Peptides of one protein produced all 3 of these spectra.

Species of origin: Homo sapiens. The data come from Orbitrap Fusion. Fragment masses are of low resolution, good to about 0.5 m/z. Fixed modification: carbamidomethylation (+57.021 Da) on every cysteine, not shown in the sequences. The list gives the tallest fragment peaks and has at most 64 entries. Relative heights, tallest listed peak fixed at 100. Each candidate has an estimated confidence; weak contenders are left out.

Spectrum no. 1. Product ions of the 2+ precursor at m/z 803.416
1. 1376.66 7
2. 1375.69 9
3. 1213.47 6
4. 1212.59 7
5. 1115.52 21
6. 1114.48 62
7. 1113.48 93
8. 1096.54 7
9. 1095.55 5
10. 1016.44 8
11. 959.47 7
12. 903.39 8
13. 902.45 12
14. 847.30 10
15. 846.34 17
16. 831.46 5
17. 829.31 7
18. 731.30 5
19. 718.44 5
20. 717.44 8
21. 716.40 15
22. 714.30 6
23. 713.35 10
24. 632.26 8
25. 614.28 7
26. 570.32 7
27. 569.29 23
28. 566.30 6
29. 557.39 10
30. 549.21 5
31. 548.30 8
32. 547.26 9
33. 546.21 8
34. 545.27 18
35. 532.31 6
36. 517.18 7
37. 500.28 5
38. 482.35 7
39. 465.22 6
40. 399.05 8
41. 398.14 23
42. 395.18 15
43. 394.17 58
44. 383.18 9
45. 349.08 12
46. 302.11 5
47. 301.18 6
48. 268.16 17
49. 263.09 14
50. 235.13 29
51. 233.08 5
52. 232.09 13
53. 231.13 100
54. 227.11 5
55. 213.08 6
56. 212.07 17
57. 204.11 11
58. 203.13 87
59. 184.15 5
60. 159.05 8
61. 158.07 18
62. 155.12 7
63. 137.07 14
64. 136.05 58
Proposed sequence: MVYVPNWFSVDLK[+8.0142]
Estimated confidence: 99%
Identified fragments: 136.05 (Y immonium), 155.12 (y1), 159.05 (W immonium), 203.13 (a2), 231.13 (b2), 268.16 (y2), 383.18 (y3), 394.17 (b3), 395.18 (b3 isotope), 482.35 (y4), 557.39 (y9^2+), 569.29 (y5), 570.32 (y5 isotope), 716.40 (y6), 717.44 (y6 isotope), 902.45 (y7), 903.39 (y7 isotope), 1016.44 (y8), 1095.55 (y9-H2O), 1113.48 (y9), 1114.48 (y9 isotope), 1212.59 (y10), 1213.47 (y10 isotope), 1375.69 (y11), 1376.66 (y11 isotope)

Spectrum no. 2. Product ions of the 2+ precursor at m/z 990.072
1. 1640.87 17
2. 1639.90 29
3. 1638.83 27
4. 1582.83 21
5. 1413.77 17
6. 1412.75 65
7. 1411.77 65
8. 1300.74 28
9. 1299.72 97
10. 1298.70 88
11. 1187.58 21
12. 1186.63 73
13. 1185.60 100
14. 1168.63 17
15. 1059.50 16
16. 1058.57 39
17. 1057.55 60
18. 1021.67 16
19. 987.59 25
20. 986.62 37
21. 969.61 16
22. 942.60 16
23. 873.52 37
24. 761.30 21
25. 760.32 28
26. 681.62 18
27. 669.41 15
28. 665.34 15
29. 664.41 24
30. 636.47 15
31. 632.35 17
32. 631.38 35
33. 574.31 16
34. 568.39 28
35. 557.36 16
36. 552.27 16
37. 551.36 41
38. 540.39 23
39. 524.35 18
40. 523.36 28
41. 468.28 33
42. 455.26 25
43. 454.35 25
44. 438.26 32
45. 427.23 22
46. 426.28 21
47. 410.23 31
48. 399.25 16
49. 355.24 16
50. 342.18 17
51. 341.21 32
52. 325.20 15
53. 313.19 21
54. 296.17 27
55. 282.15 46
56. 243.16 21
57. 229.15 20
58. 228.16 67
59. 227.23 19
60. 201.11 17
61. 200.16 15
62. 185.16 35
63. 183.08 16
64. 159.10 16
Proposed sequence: LNLGGLLLQALLEYWPR[+10.0083]
Estimated confidence: 99%
Identified fragments: 159.10 (W immonium), 185.16 (y1), 200.16 (a2), 228.16 (b2), 282.15 (y2), 313.19 (a3), 341.21 (b3), 427.23 (a5), 438.26 (b5-NH3), 455.26 (b5), 468.28 (y3), 540.39 (a6), 551.36 (b6-NH3), 552.27 (b6-NH3 isotope), 568.39 (b6), 631.38 (y4), 632.35 (y4 isotope), 664.41 (b7-NH3), 760.32 (y5), 873.52 (y6), 986.62 (y7), 987.59 (y7 isotope), 1057.55 (y8), 1058.57 (y8 isotope), 1168.63 (y9-NH3), 1185.60 (y9), 1186.63 (y9 isotope), 1298.70 (y10), 1411.77 (y11), 1412.75 (y11 isotope), 1638.83 (y14), 1639.90 (y14 isotope)

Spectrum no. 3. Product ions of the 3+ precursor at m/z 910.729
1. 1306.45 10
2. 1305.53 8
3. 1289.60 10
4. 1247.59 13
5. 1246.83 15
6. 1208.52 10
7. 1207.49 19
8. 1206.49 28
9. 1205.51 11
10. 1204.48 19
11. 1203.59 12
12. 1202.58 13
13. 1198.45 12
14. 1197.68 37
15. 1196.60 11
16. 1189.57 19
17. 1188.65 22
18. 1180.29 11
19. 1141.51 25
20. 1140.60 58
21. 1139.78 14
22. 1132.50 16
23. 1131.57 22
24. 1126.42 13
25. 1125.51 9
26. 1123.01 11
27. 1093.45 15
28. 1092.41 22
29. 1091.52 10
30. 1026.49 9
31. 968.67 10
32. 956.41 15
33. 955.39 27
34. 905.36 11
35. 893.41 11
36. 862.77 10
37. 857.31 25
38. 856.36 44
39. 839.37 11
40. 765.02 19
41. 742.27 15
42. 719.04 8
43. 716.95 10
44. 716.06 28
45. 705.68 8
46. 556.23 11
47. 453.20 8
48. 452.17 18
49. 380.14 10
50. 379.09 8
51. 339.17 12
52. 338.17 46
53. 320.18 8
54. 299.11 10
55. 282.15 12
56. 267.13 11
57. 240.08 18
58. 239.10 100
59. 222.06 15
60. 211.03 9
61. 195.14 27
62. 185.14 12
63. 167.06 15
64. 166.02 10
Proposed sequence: THVNPMDEEENEVNHVNGEQENR[+10.0083]
Estimated confidence: 99%
Identified fragments: 167.06 (y1-H2O), 185.14 (y1), 211.03 (a2), 239.10 (b2), 299.11 (y2), 320.18 (b3-H2O), 338.17 (b3), 452.17 (b4), 556.23 (y4), 742.27 (y6), 839.37 (y14^2+ or y7-NH3), 856.36 (y7), 857.31 (y7 isotope), 955.39 (y8), 956.41 (y8 isotope), 968.67 (y16^2+), 1091.52 (y18^2+), 1092.41 (y9), 1093.45 (y9 isotope), 1206.49 (y10), 1207.49 (y10 isotope), 1246.83 (y21^2+), 1305.53 (y11)

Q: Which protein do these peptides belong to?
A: WD repeat-containing protein 48 (WDR48, Q8TAF3).

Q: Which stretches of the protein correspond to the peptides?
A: MVYVPNWFSVDLK (413-425), LNLGGLLLQALLEYWPR (460-476), THVNPMDEEENEVNHVNGEQENR (477-499).

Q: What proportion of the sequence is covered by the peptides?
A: 8% (53 of 677 residues).